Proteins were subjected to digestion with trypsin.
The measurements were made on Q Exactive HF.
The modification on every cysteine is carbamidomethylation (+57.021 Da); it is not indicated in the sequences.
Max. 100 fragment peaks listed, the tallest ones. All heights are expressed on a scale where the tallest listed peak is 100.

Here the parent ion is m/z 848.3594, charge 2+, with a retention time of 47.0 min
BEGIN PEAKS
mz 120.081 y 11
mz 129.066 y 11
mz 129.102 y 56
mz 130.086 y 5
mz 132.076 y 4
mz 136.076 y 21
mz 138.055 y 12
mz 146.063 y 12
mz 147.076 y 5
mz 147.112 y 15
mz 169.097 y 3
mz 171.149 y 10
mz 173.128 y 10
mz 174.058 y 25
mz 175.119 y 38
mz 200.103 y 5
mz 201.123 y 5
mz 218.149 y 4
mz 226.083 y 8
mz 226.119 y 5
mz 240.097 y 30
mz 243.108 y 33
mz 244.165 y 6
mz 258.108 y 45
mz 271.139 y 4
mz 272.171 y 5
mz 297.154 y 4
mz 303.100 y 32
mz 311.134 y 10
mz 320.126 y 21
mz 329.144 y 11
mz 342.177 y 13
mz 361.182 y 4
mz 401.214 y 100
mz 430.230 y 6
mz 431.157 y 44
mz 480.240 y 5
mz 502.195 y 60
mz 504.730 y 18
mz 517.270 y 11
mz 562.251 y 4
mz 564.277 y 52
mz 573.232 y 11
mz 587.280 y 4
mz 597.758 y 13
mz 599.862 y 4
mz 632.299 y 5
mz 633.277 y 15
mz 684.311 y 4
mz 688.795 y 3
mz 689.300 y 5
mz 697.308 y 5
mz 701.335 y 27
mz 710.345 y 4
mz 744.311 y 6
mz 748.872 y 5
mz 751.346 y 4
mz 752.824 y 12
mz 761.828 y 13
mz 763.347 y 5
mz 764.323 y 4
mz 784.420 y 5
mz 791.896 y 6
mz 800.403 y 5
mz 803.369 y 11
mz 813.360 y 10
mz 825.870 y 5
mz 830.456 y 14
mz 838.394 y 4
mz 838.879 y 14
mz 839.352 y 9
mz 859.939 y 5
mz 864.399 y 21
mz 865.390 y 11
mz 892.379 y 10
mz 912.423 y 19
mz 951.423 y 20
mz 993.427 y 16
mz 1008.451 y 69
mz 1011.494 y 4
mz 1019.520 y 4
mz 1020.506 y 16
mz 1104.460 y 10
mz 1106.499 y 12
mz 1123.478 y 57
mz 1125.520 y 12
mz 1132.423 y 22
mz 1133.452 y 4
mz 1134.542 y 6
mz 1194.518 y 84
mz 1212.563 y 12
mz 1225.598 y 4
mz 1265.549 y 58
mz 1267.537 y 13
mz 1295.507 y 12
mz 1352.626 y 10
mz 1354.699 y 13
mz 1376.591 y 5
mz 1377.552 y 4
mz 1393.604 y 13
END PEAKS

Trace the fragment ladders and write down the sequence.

Precursor m/z 848.3594, charge 2+, neutral mass 1694.704 Da.

y-ion ladder, read starting at the C-terminus, from H2O plus a proton (19.018):
y1 175.119: +156.101 = R
y3 401.214: +226.095 = a mass that would fit E + P
y4 564.277: +163.063 = Y
y5 701.335: +137.058 = H
y6 864.399: +163.064 = Y
y7 951.423: +87.024 = S
y8 1008.451: +57.028 = G
y9 1123.478: +115.027 = D
y10 1194.518: +71.040 = A
y11 1265.549: +71.031 = A
y12 1393.604: +128.055 = Q
Gap from the last y ion to MH+: 302.11 = a gap that this step does not resolve

b series, reading in from the N-terminus, initial value a proton (1.007):
b1 174.058: +173.051 = M with the terminal +42.01
b2 303.100: +129.042 = E
b3 431.157: +128.057 = Q
b4 502.195: +71.038 = A
b5 573.232: +71.037 = A
b(n) 1132.423: +559.191 = a gap that this step does not resolve

Combined: [+42.0106]-MEQAADGSYHY[226.095]R. These steps give only the mass of each gap.

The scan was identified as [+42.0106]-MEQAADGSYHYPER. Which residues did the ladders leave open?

Gap 226.095 -> PE (226.095)
Whole peptide: calculated 1694.699 Da, measured 1694.704.

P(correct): 99%
Explained peaks: 136.08: immonium Y, 146.06: a1, 174.06: b1, 175.12: y1, 200.10: int(QA), 240.10: int(EQ-H2O), 258.11: int(EQ), 271.14: int(QAA), 303.10: b2, 311.13: int(EQA-H2O), 329.14: int(EQA), 401.21: y3, 431.16: b3, 502.20: b4, 504.73: y8++, 564.28: y4, 573.23: b5, 597.76: y10++, 633.28: y11++, 684.31: y5-NH3, 688.80: y12-NH3++, 689.30: y12-NH3++ iso1, 697.31: y12++, 701.34: y5, 752.82: y13-H2O++, 761.83: y13++, 839.35: prec-H2O++, 864.40: y6, 951.42: y7, 1008.45: y8, 1123.48: y9, 1132.42: b10, 1194.52: y10, 1265.55: y11, 1295.51: b11, 1376.59: y12-NH3, 1393.60: y12